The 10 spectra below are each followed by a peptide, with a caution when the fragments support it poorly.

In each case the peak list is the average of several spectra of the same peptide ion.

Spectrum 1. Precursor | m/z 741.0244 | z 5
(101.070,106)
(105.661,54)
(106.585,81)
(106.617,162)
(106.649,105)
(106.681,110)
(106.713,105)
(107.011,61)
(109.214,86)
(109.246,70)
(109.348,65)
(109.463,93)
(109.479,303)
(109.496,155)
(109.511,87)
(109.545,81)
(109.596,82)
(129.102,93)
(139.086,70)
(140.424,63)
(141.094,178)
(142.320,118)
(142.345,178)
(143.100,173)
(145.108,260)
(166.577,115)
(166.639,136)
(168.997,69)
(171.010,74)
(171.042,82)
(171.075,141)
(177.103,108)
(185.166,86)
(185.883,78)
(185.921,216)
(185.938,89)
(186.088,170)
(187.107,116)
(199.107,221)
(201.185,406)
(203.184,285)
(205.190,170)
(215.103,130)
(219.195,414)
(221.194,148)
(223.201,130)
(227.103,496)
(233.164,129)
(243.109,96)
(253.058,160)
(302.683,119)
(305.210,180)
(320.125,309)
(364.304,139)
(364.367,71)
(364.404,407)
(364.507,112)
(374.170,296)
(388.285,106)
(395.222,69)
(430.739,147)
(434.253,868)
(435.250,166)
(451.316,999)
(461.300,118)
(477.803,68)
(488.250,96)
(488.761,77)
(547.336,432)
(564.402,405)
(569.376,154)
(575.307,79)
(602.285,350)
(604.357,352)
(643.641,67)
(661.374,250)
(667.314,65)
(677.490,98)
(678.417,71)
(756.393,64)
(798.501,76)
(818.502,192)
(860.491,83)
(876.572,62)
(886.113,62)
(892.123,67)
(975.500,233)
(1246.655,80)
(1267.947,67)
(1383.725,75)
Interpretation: (itraq8)-ELGGQADVDGFLVGGASLK(itraq8)PEFIDIIK(itraq8) (confidence 0.90)
Labelled peaks:
451.316: y1 +K(itraq8)
564.402: y2 +I
677.490: y3 +I
434.253: b1 +(itraq8)-E
547.336: b2 +L
604.357: b3 +G
661.374: b4 +G
975.500: b7 +QAD
186.088: internal GGA
243.109: internal GGQ
320.125: internal DGF
374.170: internal PEF
602.285: internal PEFID
101.070: imm. Q
305.210: cleaved tag
435.250: b1 iso1

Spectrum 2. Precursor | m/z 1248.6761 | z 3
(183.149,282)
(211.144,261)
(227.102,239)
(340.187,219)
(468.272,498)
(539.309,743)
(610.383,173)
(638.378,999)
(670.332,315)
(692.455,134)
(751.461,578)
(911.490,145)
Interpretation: (itraq8)-YAVIC(cam)QENGLVPIVEPEILVDGSHDIQK(itraq8) (confidence 0.60)
Labelled peaks:
692.455: y3 +IQK(itraq8)
468.272: b1 +(itraq8)-Y
539.309: b2 +A
638.378: b3 +V
751.461: b4 +I
911.490: b5 +C(cam)
610.383: a3
183.149: internal PI-CO
211.144: internal PI
227.102: internal EP
340.187: internal PEI

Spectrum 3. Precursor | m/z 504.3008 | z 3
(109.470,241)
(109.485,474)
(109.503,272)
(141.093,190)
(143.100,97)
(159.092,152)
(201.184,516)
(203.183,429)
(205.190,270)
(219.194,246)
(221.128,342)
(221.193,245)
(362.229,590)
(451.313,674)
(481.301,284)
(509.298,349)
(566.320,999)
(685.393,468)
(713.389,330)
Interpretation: (itraq8)-GFGFVTFK(itraq8) (confidence 0.99)
Labelled peaks:
451.313: y1 +K(itraq8)
362.229: b1 +(itraq8)-G
509.298: b2 +F
566.320: b3 +G
713.389: b4 +F
481.301: a2
685.393: a4

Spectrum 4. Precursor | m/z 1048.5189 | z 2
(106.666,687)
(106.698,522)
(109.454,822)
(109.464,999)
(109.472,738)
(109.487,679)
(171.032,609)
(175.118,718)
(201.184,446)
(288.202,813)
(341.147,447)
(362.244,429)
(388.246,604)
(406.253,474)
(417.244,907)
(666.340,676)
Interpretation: (itraq8)-TMEINPENSIMDELR (confidence 0.90)
Labelled peaks:
175.118: y1 +R
288.202: y2 +L
417.244: y3 +E
666.340: b3 +(itraq8)-TME
341.147: internal NPE

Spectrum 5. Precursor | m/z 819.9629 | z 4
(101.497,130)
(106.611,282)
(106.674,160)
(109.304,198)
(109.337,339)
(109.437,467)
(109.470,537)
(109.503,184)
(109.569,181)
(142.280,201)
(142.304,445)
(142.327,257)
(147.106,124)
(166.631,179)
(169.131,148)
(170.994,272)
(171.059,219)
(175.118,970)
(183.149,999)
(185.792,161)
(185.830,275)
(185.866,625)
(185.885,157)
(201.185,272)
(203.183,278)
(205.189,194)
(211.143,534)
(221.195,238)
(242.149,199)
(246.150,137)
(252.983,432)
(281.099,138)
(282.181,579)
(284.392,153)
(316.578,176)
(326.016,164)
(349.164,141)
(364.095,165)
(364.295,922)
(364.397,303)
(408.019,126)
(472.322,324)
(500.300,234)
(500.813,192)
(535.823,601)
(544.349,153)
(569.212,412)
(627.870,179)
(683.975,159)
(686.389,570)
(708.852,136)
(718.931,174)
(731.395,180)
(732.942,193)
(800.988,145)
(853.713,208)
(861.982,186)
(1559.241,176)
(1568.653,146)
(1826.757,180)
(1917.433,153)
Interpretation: (itraq8)-GFEK(itraq8)PSPIQEESIPIALTGSDILAR (confidence 0.90)
Labelled peaks:
175.118: y1 +R
246.150: y2 +A
472.322: y4 +IL
731.395: y7 +GSD
535.823: b4²⁺
627.870: b6²⁺ +PS
732.942: b8²⁺ +PI

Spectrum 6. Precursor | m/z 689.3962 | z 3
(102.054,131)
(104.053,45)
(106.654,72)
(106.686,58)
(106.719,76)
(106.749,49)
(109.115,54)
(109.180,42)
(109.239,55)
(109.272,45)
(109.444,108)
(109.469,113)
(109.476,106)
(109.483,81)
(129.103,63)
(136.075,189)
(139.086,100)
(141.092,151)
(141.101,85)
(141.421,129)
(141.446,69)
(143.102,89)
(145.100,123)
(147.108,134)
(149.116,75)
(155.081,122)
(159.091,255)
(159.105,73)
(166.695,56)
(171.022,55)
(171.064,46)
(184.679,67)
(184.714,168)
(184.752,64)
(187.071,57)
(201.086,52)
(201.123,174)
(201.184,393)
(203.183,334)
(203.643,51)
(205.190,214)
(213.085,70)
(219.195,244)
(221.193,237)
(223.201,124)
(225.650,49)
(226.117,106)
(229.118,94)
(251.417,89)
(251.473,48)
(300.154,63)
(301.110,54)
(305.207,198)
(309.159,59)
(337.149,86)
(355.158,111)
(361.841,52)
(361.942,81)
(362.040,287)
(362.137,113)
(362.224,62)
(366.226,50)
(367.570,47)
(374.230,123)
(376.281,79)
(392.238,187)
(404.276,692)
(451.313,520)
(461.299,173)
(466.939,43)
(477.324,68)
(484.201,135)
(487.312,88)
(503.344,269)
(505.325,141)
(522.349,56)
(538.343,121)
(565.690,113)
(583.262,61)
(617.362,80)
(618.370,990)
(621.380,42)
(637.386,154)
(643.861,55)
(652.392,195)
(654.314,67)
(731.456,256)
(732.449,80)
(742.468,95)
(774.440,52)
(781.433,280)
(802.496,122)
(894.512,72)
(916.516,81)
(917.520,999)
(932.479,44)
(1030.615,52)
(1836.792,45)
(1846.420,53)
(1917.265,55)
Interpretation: (itraq8)-VVDLADIVANN(deam)WK(itraq8) (confidence 0.60) / (itraq8)-VVDLADIVAN(deam)NWK(itraq8) (confidence 0.40)
Labelled peaks for the leading candidate:
451.313: y1 +K(itraq8)
637.386: y2 +W
404.276: b1 +(itraq8)-V
503.344: b2 +V
618.370: b3 +D
731.456: b4 +L
802.496: b5 +A
917.520: b6 +D
1030.615: b7 +I
376.281: a1
300.154: internal DLA
301.110: internal ANN(deam)
159.091: imm. W
305.207: cleaved tag
732.449: b4 iso1

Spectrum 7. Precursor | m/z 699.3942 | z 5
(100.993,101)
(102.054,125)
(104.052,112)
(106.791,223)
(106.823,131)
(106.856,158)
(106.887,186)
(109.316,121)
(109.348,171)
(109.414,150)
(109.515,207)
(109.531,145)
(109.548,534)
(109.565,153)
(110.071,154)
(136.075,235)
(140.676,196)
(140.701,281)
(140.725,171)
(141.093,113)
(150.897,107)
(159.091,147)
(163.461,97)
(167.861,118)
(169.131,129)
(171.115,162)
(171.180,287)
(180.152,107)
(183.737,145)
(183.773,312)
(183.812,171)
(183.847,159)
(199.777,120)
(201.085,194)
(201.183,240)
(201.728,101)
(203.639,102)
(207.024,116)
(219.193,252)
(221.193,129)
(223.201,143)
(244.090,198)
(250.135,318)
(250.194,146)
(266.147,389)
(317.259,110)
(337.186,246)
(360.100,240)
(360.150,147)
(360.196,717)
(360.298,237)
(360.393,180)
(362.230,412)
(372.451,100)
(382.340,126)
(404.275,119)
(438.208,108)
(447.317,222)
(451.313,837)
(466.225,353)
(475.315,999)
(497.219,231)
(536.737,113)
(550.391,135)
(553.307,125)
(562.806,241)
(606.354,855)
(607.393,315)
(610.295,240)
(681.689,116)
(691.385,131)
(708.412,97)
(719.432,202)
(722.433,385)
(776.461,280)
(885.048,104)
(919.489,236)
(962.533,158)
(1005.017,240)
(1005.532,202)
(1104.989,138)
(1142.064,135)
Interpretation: (itraq8)-GIMLGADQPVILHMLDIPPAAEALN(deam)GVK(itraq8) (confidence 0.90)
Labelled peaks:
451.313: y1 +K(itraq8)
550.391: y2 +V
607.393: y3 +G
722.433: y4 +N(deam)
362.230: b1 +(itraq8)-G
475.315: b2 +I
606.354: b3 +M
719.432: b4 +L
776.461: b5 +G
962.533: b7 +AD
1005.017: b16²⁺
447.317: a2
244.090: internal GAD
266.147: internal PPA
337.186: internal PPAA
360.150: internal MLD
466.225: internal PPAAE
497.219: internal HMLD
691.385: internal PVILHM
102.054: imm. E
104.052: imm. M
110.071: imm. H
1005.532: b16²⁺ iso1

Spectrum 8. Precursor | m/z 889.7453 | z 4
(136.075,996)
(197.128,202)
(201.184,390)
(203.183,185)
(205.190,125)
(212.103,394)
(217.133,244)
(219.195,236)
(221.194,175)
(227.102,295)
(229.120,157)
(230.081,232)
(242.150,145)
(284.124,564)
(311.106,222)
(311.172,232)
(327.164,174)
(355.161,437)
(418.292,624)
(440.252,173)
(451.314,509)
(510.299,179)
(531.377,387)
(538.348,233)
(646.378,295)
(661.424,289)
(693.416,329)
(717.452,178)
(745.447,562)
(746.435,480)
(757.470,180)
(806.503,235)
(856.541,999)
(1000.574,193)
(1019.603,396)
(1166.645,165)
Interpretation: (itraq8)-LLEPVYM(ox)VEIQAPEGALGGIYSVLNQK(itraq8) (confidence 0.90)
Labelled peaks:
451.314: y1 +K(itraq8)
693.416: y3 +NQ
806.503: y4 +L
418.292: b1 +(itraq8)-L
531.377: b2 +L
757.470: b4 +EP
856.541: b5 +V
1019.603: b6 +Y
1166.645: b7 +M(ox)
197.128: internal PV
227.102: internal EP
229.120: internal VE
242.150: internal IQ
284.124: internal PEG
311.106: internal YM(ox)
355.161: internal APEG
136.075: imm. Y

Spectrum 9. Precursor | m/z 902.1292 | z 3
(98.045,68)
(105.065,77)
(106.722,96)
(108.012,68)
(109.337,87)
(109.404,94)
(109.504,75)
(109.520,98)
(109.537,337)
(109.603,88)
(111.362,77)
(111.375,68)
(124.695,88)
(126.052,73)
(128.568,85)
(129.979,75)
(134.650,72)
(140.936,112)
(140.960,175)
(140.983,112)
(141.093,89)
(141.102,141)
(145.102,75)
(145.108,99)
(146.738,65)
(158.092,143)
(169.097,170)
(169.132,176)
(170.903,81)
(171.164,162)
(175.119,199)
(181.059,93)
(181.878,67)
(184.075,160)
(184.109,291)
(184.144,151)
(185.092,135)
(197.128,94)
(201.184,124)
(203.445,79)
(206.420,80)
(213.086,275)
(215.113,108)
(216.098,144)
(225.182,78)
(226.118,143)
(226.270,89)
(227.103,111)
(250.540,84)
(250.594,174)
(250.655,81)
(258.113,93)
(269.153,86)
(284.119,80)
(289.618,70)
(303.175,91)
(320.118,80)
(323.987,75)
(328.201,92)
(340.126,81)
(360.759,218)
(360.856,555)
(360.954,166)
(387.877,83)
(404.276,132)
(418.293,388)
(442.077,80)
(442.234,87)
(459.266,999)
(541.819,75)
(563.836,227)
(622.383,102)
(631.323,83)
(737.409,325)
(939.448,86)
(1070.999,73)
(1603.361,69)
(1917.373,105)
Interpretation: (itraq8)-LGFDLESVASQEPDPALGN(deam)GGLGR (confidence 0.90)
Labelled peaks:
175.119: y1 +R
459.266: y5
631.323: y7 +GN(deam)
418.293: b1 +(itraq8)-L
622.383: b3 +GF
737.409: b4 +D
158.092: y1-NH3
215.113: y2-NH3
328.201: y3-NH3
442.234: y5-NH3
284.119: internal DPA
320.118: internal GFD

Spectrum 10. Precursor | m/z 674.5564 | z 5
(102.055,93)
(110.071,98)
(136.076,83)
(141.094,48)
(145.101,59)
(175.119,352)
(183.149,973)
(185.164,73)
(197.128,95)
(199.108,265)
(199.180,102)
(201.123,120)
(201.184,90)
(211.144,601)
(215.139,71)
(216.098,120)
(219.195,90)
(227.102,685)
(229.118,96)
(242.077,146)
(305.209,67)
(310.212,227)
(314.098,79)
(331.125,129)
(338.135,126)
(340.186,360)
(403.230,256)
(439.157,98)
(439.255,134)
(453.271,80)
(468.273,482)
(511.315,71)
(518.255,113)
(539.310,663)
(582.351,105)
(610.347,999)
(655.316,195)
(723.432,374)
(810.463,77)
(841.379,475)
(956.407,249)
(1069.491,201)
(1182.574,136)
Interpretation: (itraq8)-YAAISQDSGLVPIVEPEILLDGEHDIDR (confidence 0.90)
Labelled peaks:
175.119: y1 +R
403.230: y3 +ID
518.255: y4 +D
655.316: y5 +H
841.379: y7 +GE
956.407: y8 +D
1069.491: y9 +L
1182.574: y10 +L
468.273: b1 +(itraq8)-Y
539.310: b2 +A
610.347: b3 +A
723.432: b4 +I
810.463: b5 +S
511.315: a2
582.351: a3
183.149: internal PI-CO
197.128: internal VP
199.108: internal EP-CO
201.123: internal IS
211.144: internal PI
216.098: internal SQ
227.102: internal EP
229.118: internal VE
310.212: internal LVP
331.125: internal SQD
340.186: internal PEI
439.157: internal DGEH
439.255: internal PIVE
453.271: internal PEIL
102.055: imm. E
110.071: imm. H
136.076: imm. Y
305.209: cleaved tag

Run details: Sample species: Arabidopsis thaliana. Fragmentation was carried out by HCD.